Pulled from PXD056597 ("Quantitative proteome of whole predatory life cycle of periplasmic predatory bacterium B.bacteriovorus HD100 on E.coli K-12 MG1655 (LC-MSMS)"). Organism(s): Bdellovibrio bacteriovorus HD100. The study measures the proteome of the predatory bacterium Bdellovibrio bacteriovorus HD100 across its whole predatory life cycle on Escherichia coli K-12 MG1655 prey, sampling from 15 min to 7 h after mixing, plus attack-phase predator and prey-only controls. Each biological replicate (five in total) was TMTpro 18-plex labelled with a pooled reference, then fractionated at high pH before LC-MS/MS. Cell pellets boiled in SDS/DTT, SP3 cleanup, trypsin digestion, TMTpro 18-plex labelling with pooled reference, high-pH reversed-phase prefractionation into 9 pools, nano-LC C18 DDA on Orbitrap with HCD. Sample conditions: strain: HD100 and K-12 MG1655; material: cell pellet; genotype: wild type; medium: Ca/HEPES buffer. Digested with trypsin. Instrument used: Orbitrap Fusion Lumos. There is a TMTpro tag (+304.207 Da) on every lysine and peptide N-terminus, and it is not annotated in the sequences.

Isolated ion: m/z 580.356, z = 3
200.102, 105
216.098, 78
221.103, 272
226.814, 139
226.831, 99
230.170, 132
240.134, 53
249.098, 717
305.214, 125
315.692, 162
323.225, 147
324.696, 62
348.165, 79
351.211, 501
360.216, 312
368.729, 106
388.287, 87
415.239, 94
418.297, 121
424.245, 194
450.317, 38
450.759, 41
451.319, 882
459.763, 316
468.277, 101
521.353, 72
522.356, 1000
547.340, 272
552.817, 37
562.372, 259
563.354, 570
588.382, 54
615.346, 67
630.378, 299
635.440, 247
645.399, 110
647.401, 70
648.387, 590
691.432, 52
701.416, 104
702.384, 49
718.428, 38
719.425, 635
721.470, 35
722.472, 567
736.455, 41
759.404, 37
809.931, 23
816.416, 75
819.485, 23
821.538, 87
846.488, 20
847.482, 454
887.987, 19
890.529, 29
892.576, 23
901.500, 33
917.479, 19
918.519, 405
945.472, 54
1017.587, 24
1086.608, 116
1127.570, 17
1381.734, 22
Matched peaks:
451.319: y1 +K
522.356: y2 +A
635.440: y3 +L
722.472: y4 +S
821.538: y5 +V
892.576: y6 +A
418.297: b1 +L
547.340: b2 +E
648.387: b3 +T
719.425: b4 +A
847.482: b5 +Q
918.519: b6 +A
1017.587: b7 +V
630.378: b3-H2O
701.416: b4-H2O
901.500: b6-NH3
1086.608: b8-H2O
691.432: a4
819.485: a5
890.529: a6
200.102: int AQ
305.214: tag ion
Possible sequences:
#1 LETAQAVSLAK - 99%
Theoretical neutral mass: 1738.0486 Da; Intensity explained: 53%; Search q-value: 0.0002; From protein: NAD kinase (nadK, Q6MII5); Organism: Bdellovibrio bacteriovorus; Order taken from the database: none